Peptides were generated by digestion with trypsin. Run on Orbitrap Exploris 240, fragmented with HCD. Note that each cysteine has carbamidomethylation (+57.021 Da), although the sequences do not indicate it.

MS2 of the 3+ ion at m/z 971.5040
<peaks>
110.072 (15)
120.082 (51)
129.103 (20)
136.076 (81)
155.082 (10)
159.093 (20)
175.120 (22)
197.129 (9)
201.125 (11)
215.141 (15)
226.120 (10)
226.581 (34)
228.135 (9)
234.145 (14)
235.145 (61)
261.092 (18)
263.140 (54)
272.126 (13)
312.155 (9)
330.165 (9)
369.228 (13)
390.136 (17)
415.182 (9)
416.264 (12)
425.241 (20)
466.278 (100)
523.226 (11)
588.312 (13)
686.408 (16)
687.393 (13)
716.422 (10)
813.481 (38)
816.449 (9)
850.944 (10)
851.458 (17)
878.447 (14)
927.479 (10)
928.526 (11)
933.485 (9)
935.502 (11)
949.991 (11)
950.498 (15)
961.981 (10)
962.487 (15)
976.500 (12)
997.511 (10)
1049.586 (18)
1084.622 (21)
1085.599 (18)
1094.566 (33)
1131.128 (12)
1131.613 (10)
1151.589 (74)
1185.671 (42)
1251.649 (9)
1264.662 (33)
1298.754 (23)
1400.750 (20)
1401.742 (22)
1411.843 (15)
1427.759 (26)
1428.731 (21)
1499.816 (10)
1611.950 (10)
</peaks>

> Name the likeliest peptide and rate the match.
- VYMEEYGNSDISLLLTLGTPHLPPPR (confidence 0.99)

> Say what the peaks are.
110.072 [imm H] | 136.076 [imm Y] | 175.120 [y1] | 197.129 [int(LT-H2O)] | 201.125 [int(IS)] | 215.141 [int(LT)] | 235.145 [a2] | 261.092 [int(ME)] | 263.140 [b2] | 369.228 [y3] | 390.136 [int(MEE)] | 466.278 [y4] | 523.226 [b4] | 716.422 [y6] | 813.481 [y7] | 1049.586 [y20++] | 1084.622 [y10] | 1131.128 [y21++] | 1185.671 [y11] | 1251.649 [y23-NH3++] | 1298.754 [y12] | 1411.843 [y13] | 1611.950 [y15]

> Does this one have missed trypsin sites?
It has none.

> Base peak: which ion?
The ion observed at m/z 466.278 is y4. It represents the last 4 residues (PPPR), charge 1+.

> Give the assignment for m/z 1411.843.
m/z 1411.843 = y13; the last 13 residues (LLTLGTPHLPPPR), charge 1+.